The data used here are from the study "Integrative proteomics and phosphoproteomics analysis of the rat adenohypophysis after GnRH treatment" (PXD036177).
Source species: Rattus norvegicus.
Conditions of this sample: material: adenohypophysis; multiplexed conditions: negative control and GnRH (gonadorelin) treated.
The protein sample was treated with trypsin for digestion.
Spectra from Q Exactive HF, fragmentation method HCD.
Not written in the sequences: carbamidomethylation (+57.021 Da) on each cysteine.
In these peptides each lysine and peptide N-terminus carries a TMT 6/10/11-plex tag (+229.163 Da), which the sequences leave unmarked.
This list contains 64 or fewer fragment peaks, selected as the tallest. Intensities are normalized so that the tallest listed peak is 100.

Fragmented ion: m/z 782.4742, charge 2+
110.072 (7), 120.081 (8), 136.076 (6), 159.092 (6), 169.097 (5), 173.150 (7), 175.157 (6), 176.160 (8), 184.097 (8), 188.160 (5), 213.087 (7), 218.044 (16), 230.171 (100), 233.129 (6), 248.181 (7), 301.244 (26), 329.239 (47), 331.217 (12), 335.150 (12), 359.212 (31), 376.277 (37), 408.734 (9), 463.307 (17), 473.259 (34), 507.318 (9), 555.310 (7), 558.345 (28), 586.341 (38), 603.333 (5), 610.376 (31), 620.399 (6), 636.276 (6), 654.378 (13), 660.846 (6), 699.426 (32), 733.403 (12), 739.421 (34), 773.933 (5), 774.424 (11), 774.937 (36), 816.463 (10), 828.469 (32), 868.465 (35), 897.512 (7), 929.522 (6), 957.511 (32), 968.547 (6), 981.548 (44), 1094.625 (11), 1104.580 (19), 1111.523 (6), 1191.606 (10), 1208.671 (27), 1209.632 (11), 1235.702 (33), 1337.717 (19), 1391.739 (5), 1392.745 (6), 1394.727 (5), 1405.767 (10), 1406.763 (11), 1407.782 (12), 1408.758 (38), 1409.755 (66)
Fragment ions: tag ion at 230.171; b_1 at 329.239; y_1 at 376.277; y_9 at 1235.702; a_1 at 301.244; y_2 at 507.318; y_5 at 897.512; y_3 at 620.399; y_6 at 968.547; imm. Y at 136.076
ID: VPAVANYIMK
ID confidence: 99%
Competing matches: none close
Modifications: only the fixed ones
Molecular formula: C67[13C]8H124N14[15N]2O17S
Theoretical neutral mass: 1562.9260 Da
Precursor mass error: +5.0 ppm
Explained intensity: 24%
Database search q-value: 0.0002
From protein: Activity-dependent neuroprotector homeobox protein (Adnp, Q9JKL8)
Taxon: Rattus norvegicus
Observed mass: 1562.934 Da
Residues whose order the peaks leave open: P2-V4, N6-Y7